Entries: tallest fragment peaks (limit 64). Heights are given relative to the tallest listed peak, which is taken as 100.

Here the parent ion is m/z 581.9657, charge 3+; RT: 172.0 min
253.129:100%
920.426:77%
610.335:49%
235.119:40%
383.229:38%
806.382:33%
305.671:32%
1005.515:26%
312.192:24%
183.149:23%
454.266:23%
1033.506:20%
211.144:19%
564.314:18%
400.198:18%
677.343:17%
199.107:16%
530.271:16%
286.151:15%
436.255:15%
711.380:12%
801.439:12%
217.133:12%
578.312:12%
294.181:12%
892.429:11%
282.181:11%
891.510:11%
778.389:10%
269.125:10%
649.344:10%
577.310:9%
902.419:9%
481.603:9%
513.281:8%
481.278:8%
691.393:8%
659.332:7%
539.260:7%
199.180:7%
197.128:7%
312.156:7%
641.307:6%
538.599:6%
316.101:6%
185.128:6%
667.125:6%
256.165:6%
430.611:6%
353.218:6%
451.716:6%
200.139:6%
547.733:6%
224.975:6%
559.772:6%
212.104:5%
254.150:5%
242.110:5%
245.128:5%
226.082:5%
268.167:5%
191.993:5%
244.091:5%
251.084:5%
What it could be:
* ERPFFENLTPLFPH: 0.99
Modified residues: none; Chemical formula: C84H118N20O21; Precursor error: -1.6 ppm; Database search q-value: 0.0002; Observed mass: 1742.875 Da; Cleavage: one end was not made by the enzyme; Stretches of unproven order: E1-R2, P3-F4, P13-H14
Peak assignments: [(183.149, "internal-PL-CO"), (199.107, "internal-TP"), (211.144, "internal-PL"), (217.133, "internal-PF-CO"), (226.082, "internal-EN-H2O"), (235.119, "y2-H2O"), (244.091, "internal-EN"), (245.128, "internal-PF"), (253.129, "y2"), (269.125, "b2-NH3"), (286.151, "b2"), (294.181, "internal-LTP-H2O"), (305.671, "y5^2"), (312.192, "internal-LTP"), (400.198, "y3"), (451.716, "b7-H2O^2"), (513.281, "y4"), (530.271, "b4"), (610.335, "y5"), (649.344, "a5"), (659.332, "b5-H2O"), (677.343, "b5"), (711.380, "y6"), (778.389, "a6"), (806.382, "b6"), (892.429, "a7"), (902.419, "b7-H2O"), (920.426, "b7"), (1005.515, "a8"), (1033.506, "b8")]

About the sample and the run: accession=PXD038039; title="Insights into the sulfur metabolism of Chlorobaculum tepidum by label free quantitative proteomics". The sample was sourced from Chlorobaculum tepidum TLS. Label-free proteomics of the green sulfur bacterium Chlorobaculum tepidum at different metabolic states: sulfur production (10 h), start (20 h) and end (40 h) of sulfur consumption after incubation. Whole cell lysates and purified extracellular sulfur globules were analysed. Conditions of this sample: material: whole cell lysate; time: 40 hours post incubation. The proteins had been digested by trypsin. Fragmentation used: HCD.